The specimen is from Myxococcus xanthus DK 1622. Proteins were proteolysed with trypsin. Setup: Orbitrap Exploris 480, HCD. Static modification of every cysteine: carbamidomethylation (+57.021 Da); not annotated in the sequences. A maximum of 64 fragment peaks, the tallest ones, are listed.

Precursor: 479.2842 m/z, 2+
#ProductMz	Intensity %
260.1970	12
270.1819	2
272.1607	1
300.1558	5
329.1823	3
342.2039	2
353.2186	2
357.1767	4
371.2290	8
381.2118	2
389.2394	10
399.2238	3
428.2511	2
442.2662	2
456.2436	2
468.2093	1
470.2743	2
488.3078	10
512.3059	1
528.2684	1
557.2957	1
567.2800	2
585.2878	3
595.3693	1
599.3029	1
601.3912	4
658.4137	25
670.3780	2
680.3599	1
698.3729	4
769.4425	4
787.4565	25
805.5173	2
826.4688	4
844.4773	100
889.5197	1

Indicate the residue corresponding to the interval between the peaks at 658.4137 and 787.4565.
A gap of 129.0428 fits glutamate (E), residue mass 129.0426.

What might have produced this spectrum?
* IGEGLVELK, probability 99%

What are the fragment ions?
844.4773: y8; 658.4137: y6; 787.4565: y7; 260.1970: y2; 488.3078: y4; 389.2394: y3; 371.2290: y3-H2O; 300.1558: b3; 826.4688: y8-H2O; 357.1767: b4; 769.4425: y7-H2O; 698.3729: b7; 601.3912: y5; 399.2238: internal EGLV; 329.1823: a4; 670.3780: a7; 470.2743: parent-H2O++; 270.1819: internal GLV; 342.2039: internal LVE; 272.1607: a3; 680.3599: b7-H2O

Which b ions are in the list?
b3, b4 and b7.

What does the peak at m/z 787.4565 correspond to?
The peak at m/z 787.4565 is assigned to y7, which represents the last 7 residues (EGLVELK), charge 1+.